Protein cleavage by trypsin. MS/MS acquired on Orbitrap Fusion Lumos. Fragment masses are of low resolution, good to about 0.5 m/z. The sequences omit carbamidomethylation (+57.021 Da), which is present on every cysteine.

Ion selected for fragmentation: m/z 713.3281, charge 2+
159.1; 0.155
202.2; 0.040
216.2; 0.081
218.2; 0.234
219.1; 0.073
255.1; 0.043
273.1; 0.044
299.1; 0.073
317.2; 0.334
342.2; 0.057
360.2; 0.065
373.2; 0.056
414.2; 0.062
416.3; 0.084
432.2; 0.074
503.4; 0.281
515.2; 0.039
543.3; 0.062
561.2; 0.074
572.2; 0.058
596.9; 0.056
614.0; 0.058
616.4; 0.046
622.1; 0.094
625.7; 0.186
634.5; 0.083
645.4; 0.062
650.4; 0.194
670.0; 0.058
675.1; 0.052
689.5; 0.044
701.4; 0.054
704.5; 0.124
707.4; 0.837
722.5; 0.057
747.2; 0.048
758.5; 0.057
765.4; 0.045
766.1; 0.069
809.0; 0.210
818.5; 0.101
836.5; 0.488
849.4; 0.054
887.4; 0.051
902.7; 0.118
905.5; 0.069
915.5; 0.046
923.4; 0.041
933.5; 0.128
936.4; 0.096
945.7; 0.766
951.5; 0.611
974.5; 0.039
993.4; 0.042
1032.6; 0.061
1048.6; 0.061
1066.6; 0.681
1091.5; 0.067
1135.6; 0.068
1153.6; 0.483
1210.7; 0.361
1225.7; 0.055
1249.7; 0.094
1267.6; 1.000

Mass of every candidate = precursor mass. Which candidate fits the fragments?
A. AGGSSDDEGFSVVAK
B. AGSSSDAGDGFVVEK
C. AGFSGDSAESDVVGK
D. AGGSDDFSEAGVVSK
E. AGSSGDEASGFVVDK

AGGSSDDEGFSVVAK, listed as A. Matched b and y ions: 13 for A, 2 for B, 2 for C, 7 for D and 6 for E.

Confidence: 99%
Fragment assignments: y2 at 218.2; b4-H2O at 255.1; b4 at 273.1; y3-H2O at 299.1; y3 at 317.2; b5-H2O at 342.2; b5 at 360.2; y4 at 416.3; y5 at 503.4; b7-H2O at 572.2; y6 at 650.4; y7-H2O at 689.5; precursor-H2O^2+ at 704.5; y7 at 707.4; y8-H2O at 818.5; y8 at 836.5; b10-H2O at 905.5; b10 at 923.4; y9-H2O at 933.5; y9 at 951.5; y10-H2O at 1048.6; y10 at 1066.6; b12-H2O at 1091.5; y11-H2O at 1135.6; y11 at 1153.6